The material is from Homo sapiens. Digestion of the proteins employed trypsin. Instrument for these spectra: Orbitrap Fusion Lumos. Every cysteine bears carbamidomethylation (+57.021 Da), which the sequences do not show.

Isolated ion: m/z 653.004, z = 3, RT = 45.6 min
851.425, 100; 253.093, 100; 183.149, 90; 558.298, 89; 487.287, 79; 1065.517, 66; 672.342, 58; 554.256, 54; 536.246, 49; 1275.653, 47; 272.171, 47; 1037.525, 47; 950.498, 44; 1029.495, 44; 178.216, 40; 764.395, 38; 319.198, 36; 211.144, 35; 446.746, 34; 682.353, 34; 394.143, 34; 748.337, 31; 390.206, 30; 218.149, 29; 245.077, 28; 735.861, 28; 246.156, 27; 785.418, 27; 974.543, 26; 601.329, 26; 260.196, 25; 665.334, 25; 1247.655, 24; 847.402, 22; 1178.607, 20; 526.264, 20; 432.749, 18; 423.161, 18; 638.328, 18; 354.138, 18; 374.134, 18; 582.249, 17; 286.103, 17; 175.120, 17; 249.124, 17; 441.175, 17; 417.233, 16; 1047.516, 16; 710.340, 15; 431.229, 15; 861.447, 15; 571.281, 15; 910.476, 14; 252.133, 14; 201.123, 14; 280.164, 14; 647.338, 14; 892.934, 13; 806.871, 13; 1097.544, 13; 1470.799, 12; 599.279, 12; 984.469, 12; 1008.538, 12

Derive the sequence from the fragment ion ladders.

Converting the precursor at m/z 653.004 (3+) to neutral mass gives 1955.990 Da.

Starting from water plus a proton (19.018), the y series reads from the C-terminus:
y2 218.149: +199.131 = a gap that fits A + K (order open)
y3 319.198: +101.049 = T
y5 487.287: +168.089 = a gap that fits A + P (order open)
y6 601.329: +114.042 = N
y7 764.395: +163.066 = Y
y8 851.425: +87.030 = S
y9 950.498: +99.073 = V
y10 1065.517: +115.019 = perhaps D
y11 1178.607: +113.090 = L/I
y12 1275.653: +97.046 = P
Beyond the last y ion, up to the whole peptide (MH+): 681.34 = unidentified residues

b ladder (N-terminus first), start = proton (1.007):
b2 253.093: +252.086 = a gap that fits D + H (order open)
b3 354.138: +101.045 = T
b4 441.175: +87.037 = S
b5 554.256: +113.081 = L/I
b6 682.353: +128.097 = K

Reading, N- to C-terminus: (252.086 Da)TSLKPL(115.019 Da)VSYN(168.089 Da)T(199.131 Da) (unresolved stretches are given as masses). Mass does not tell L from I, so L stands for either.

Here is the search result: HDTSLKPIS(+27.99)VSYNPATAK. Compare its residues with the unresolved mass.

Gap 252.086 -> HD (252.086)
Gap 115.019 -> S(+27.99) (115.027)
Gap 168.089 -> PA (168.090)
Gap 199.131 -> AK (199.132)
Whole peptide: calculated 1955.995 Da, measured 1955.990.

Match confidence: 90%
Fragment matches: 183.149 internal-PI-CO, 201.123 y2-NH3+, 211.144 internal-PI, 218.149 y2+, 253.093 b2+, 319.198 y3+, 354.138 b3+, 390.206 b7++, 423.161 b4-H2O+, 441.175 b4+, 446.746 b8++, 487.287 y5+, 526.264 a5+, 536.246 b5-H2O+, 554.256 b5+, 601.329 y6+, 638.328 y12++, 647.338 precursor-NH3+++, 665.334 b6-NH3+, 682.353 b6+, 735.861 b13++, 764.395 y7+, 851.425 y8+, 910.476 y17++, 950.498 y9+, 1047.516 y10-H2O+, 1065.517 y10+, 1178.607 y11+, 1275.653 y12+